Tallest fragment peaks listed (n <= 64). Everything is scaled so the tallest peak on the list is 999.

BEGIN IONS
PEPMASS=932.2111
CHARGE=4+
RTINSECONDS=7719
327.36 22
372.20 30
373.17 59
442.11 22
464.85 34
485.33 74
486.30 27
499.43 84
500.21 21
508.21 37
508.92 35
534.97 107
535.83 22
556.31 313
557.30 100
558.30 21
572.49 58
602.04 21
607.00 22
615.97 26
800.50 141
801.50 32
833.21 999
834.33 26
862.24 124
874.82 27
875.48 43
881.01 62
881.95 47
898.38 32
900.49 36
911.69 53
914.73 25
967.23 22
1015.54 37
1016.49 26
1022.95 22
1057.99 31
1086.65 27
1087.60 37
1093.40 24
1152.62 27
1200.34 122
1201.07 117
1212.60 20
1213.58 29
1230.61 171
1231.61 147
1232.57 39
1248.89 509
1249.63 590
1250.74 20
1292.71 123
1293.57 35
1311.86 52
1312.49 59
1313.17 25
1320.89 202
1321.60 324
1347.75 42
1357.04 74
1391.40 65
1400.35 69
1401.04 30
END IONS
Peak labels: [(1200.34, "y21++"), (1248.89, "y22++ +P"), (1320.89, "y24++ +GS"), (372.20, "b2 +(+229.16)-AA"), (485.33, "b3 +I"), (556.31, "b4 +A"), (800.50, "b6 +PF"), (1015.54, "b8 +QS"), (1086.65, "b9 +A"), (1230.61, "b11 +GS"), (1152.62, "b21++"), (1213.58, "b11-NH3"), (833.21, "y14++ or y22+++"), (486.30, "b3 isotope"), (557.30, "b4 isotope"), (801.50, "b6 isotope"), (1016.49, "b8 isotope"), (1231.61, "b11 isotope")]
Rank 1: (+229.16)-AAIAPFQSAGSPPELQGLPELHEEC(+57.02)EGNHPSAR
Estimated probability: 90%
Modifications: a TMT 6/10/11-plex tag on the N-terminus and carbamidomethylation on C25
Chemical formula: C158[13C]4H250N45[15N]O53S
Calculated monoisotopic mass: 3724.8107 Da
Share of listed intensity explained: 51%
Bonds covered: 9 of 32
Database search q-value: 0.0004
Protein: Neuroepithelial cell-transforming gene 1 protein (NET1, Q7Z628)
Residues: 498-530

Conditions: Source organism: Homo sapiens. The sample: run type: fraction series; strain: Jurkat; material: cells; health: T-cell acute lymphoblastic leukemia cell line; time: 4 hours; tmt channels: vehicle (DMSO) x3, ALV1 1 µM, ALV2 1 µM; fraction: 4. Enzymatic digestion was performed using trypsin. Instrument and fragmentation method: Orbitrap Fusion Lumos, CID. Fragment tolerance: 0.5 m/z.